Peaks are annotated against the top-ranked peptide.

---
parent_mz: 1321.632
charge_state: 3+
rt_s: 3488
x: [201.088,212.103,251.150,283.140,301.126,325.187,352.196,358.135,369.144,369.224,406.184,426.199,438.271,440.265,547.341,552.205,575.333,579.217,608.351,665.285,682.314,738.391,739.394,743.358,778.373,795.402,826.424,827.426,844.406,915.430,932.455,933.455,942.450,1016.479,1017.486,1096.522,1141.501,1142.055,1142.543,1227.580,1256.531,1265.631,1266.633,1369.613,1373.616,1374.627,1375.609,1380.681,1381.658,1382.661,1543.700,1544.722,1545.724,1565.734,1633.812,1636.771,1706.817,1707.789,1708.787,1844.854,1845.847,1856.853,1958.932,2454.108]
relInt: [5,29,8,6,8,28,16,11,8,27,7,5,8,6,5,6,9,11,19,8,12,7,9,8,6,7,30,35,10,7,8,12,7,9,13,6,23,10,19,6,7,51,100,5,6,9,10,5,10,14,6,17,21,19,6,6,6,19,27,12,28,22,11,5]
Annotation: y_3 (406.184), y_6 (743.358), y_7 (844.406), y_9 (1141.501), y_10 (1256.531), y_11 (1369.613), y_13 (1565.734), y_14 (1636.771), y_16 (1856.853), y_22 (2454.108), y_22^2 (1227.580), b_2 (201.088), y_31-17^2 (1706.817), b_4-18 (369.144), b_9-18 (915.430), b_15-17^2 (795.402)
Assignment: EAADFTAQVIVLNHPGQISN[+0.9840]GYAPVLDC[+57.0215]HTSHIAC[+57.0215]R
Probability: 80%
Close rivals: nothing close

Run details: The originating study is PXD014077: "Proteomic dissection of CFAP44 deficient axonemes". The biological source of the sample is Leishmania mexicana MHOM/GT/2001/U1103. The sample: strain: MHOM/GT/2001/U1103 Cas9 T7; material: flagellar skeletons (axonemes) of promastigotes; genotype: parental (Cas9 T7); extract: detergent- and salt-insoluble flagellar skeleton fraction. The digestion used trypsin. The mass spectrometer used was Q Exactive, with HCD as the fragmentation method.